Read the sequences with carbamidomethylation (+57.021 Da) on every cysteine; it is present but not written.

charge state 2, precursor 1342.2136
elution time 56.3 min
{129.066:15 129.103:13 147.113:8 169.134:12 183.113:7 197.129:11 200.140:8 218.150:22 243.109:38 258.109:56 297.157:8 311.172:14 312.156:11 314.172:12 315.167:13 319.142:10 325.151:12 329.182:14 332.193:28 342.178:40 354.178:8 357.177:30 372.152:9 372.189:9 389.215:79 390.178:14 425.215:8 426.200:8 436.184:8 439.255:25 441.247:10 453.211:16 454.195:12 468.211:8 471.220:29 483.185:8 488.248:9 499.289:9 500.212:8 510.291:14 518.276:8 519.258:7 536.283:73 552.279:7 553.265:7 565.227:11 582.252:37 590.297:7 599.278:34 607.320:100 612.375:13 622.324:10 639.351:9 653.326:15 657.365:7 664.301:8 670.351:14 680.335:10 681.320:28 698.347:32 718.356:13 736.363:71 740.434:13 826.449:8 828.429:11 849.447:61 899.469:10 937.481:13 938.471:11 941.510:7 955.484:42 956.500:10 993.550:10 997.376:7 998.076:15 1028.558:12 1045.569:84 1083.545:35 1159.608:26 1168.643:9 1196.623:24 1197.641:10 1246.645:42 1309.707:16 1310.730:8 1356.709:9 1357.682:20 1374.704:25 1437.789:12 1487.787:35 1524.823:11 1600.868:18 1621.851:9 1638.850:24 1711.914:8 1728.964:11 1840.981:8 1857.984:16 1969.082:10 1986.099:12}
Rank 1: GAEVNQVKEQLLQSNPVLEAFGNAK, secure
Modified residues: none
Chemical formula: C117H191N33O39
Theoretical neutral mass: 2682.3977 Da
Precursor mass error: +5.6 ppm
Share of listed intensity explained: 78%
Bond coverage: 22 of 24
Protein: Unconventional myosin-Ib (MYO1B, O43795)
Protein's organism: Homo sapiens
Measured neutral mass: 2682.413 Da
Residues the ladder does not order: G1-A2, P16-V17
Identified fragments: 607.320 is y6; 1045.569 is y10; 389.215 is y4; 536.283 is y5; 736.363 is y7; 849.447 is y8; 258.109 is b3; 1246.645 is y12; 955.484 is b9; 342.178 is VNQ internal; 243.109 is NQ internal; 582.252 is b6-NH3; 1083.545 is b10; 1487.787 is y14; 599.278 is b6; 698.347 is b7; 357.177 is b4; 471.220 is b5; 681.320 is b7-NH3; 332.193 is y3; 1159.608 is y11; 439.255 is PVLE internal; 1374.704 is y13; 1638.850 is b15; 1196.623 is b11; 218.150 is y2; 1357.682 is y13-NH3; 1600.868 is y15; 1857.984 is y17; 1309.707 is b12; 453.211 is b5-H2O; 129.066 is b2; 329.182 is a4; 510.291 is PVLEA internal; 390.178 is AFGN internal; 311.172 is NPV internal; 670.351 is a7; 129.103 is y1-H2O; 937.481 is b9-H2O; 315.167 is y3-NH3; 718.356 is y7-H2O; 314.172 is LEA internal; 169.134 is PV-CO internal; 454.195 is b5-NH3; 197.129 is PV internal; 680.335 is b7-H2O; 319.142 is FGN internal; 441.247 is VNQV internal; 372.189 is y4-NH3; 499.289 is KEQL internal; 200.140 is y2-H2O; 1711.914 is y16-NH3; 147.113 is y1; 826.449 is b8; 657.365 is PVLEAF internal; 519.258 is y5-NH3; 590.297 is y6-NH3

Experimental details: Source species: Homo sapiens. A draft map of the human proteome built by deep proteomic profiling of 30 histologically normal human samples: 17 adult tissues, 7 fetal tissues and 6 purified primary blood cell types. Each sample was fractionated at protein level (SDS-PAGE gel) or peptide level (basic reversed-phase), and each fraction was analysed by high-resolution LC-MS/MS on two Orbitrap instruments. Sample details: clinical group: histologically normal; time: fetal; material: heart; extract: basic reversed-phase peptide fractionation; method: basic reversed-phase fractionation, LTQ Orbitrap Elite; fraction: 20. Proteolytic enzyme: trypsin. Which fragmentation method? HCD.